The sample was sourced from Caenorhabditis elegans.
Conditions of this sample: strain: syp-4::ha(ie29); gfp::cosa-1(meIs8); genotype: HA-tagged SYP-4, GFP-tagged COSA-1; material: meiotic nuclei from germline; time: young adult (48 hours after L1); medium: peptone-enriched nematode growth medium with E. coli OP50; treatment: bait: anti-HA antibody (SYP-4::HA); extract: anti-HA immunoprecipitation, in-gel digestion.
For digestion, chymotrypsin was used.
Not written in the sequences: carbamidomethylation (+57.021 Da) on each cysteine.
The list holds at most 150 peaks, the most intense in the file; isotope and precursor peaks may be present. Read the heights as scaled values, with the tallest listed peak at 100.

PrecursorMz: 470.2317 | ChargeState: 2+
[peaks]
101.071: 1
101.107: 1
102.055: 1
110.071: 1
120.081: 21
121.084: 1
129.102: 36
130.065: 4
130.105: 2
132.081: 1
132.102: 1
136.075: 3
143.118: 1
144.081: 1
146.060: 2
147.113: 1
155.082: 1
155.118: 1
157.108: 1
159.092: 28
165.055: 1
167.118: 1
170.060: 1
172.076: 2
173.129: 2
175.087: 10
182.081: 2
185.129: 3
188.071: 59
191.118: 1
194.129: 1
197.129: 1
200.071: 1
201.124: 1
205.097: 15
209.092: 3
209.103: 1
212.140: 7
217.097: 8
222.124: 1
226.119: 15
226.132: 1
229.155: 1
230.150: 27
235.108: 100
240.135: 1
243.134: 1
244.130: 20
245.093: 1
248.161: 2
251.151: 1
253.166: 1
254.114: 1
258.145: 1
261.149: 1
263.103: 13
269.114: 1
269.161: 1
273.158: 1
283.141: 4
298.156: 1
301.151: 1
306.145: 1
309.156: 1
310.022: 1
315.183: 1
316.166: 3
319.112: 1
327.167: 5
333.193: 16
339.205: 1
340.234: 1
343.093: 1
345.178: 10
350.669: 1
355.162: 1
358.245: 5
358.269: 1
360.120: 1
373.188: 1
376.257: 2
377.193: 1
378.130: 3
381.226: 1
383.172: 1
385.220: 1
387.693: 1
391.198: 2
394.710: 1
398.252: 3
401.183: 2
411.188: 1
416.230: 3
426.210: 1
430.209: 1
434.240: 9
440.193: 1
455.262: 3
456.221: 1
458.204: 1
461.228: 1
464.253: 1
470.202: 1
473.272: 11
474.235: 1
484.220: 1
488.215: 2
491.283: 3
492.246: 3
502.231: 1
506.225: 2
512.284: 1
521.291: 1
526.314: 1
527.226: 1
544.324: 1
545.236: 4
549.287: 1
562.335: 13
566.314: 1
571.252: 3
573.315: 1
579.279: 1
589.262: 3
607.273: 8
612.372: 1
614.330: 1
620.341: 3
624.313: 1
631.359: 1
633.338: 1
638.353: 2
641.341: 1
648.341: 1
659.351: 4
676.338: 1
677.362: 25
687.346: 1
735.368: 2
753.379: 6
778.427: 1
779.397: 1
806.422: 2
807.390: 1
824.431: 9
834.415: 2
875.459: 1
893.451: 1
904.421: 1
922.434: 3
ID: DFDKTKW
Conf.: near certain
Modifications: none; Precursor error: -1.0 ppm; Precursor neutral mass: 938.449 Da; Order not shown by the fragments: none
Marked peaks: 101.107 is Imm-K, 120.081 is Imm-F, 121.084 is Imm-F 13C, 159.092 is Imm-W, 205.097 is y1, 212.140 is KT-H2O internal, 230.150 is KT internal, 235.108 is a2, 244.130 is DK internal, 245.093 is b2-H2O, 263.103 is b2, 273.158 is y4-NH3(2+), 315.183 is y2-H2O, 316.166 is y2-NH3, 327.167 is DKT-H2O internal, 333.193 is y2, 340.234 is KTK-H2O internal, 345.178 is DKT internal, 358.245 is KTK internal, 360.120 is b3-H2O, 378.130 is b3, 391.198 is FDK internal, 416.230 is y3-H2O, 434.240 is y3, 461.228 is parent-H2O(2+), 473.272 is DKTK internal, 488.215 is b4-H2O, 492.246 is FDKT internal, 506.225 is b4, 544.324 is y4-H2O, 562.335 is y4, 579.279 is a5, 589.262 is b5-H2O, 607.273 is b5, 659.351 is y5-H2O, 677.362 is y5, 735.368 is b6, 806.422 is y6-H2O, 824.431 is y6